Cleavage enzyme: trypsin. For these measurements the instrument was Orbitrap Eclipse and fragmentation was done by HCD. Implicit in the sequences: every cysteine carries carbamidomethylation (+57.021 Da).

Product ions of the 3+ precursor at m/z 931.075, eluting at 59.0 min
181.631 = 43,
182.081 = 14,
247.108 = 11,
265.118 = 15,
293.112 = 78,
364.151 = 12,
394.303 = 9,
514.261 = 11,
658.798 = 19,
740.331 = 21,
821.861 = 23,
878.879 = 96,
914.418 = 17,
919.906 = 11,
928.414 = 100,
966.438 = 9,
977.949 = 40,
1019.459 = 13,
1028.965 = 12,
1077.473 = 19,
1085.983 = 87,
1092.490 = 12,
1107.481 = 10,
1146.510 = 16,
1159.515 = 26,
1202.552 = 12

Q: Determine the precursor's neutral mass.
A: 2790.203 Da, i.e. (m/z − 1.00728) × 3.

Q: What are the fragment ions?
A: 182.081 is y1 +Y, 514.261 is b4, 1092.490 is b9, 658.798 is b11++ +HS, 740.331 is b12++ +Y, 821.861 is b13++ +Y, 878.879 is b14++ +N, 928.414 is b15++ +V, 977.949 is b16++ +V, 1085.983 is b18++ +TD, 1159.515 is b19++ +F, 293.112 is y2-H2O, 919.906 is b15-NH3++, 1019.459 is b17-H2O++, 1077.473 is b18-NH3++, 364.151 is internal-TDF

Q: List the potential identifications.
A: RLEDYNEATHSYYNVVTDFYEY [confident, 99%]

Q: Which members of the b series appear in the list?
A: b4, b9, b11, b12, b13, b14, b15, b16, b18 and b19.

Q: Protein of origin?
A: Sterol 24-C-methyltransferase ERG6 (ERG6, P25087), residues 62 to 83.